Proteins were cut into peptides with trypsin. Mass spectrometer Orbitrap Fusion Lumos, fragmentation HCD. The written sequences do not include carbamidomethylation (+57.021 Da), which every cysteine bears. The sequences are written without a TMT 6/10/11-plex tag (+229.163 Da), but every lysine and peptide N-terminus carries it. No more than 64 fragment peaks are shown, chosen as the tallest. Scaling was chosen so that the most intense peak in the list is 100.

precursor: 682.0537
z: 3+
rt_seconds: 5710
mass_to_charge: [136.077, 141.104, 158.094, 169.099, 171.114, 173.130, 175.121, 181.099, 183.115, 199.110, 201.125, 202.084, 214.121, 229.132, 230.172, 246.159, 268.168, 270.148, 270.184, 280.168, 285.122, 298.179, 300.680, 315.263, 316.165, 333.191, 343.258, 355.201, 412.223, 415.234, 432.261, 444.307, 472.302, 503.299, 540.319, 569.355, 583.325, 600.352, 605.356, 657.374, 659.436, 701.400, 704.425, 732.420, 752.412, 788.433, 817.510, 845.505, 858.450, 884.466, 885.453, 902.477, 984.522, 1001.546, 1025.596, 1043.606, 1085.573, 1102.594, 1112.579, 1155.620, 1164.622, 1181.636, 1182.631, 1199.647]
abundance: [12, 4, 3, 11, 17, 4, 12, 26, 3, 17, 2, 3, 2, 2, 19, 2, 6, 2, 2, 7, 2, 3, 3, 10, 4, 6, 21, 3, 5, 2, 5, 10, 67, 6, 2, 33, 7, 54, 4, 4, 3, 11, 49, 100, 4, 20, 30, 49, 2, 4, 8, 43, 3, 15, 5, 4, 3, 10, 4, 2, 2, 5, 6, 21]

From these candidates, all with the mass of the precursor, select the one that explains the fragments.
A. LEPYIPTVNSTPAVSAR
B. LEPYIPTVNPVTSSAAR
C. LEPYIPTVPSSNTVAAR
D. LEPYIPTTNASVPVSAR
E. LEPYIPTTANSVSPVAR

A: LEPYIPTVNSTPAVSAR. Matched b and y fragment ions: 19 for A, 13 for B, 12 for C, 13 for D and 12 for E.

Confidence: 0.99
Labelled peaks:
- imm(Y), 136.077
- internal PA-CO, 141.104
- y1-NH3, 158.094
- internal PA, 169.099
- internal AV, 171.114
- internal TV-CO, 173.130
- y1, 175.121
- internal PT-H2O, 181.099
- internal TV-H2O, 183.115
- internal PT, 199.110
- internal TV, 201.125
- internal NS, 202.084
- internal VN, 214.121
- y2-NH3, 229.132
- intact tag, 230.172
- y2, 246.159
- internal PAV, 268.168
- internal TPA, 270.148
- internal PTV-H2O, 280.168
- internal PTV, 298.179
- y6²⁺, 300.680
- a1, 315.263
- y3-NH3, 316.165
- y3, 333.191
- b1, 343.258
- internal PAVS, 355.201
- internal PTVN, 412.223
- y4-NH3, 415.234
- y4, 432.261
- a2, 444.307
- b2, 472.302
- y5, 503.299
- b3, 569.355
- y6-NH3, 583.325
- y6, 600.352
- y7, 701.400
- a4, 704.425
- b4, 732.420
- y8, 788.433
- a5, 817.510
- b5, 845.505
- y9-H2O, 884.466
- y9-NH3, 885.453
- y9, 902.477
- y10-NH3, 984.522
- y10, 1001.546
- b7-H2O, 1025.596
- b7, 1043.606
- y11-NH3, 1085.573
- y11, 1102.594
- y12-H2O, 1181.636
- y12-NH3, 1182.631
- y12, 1199.647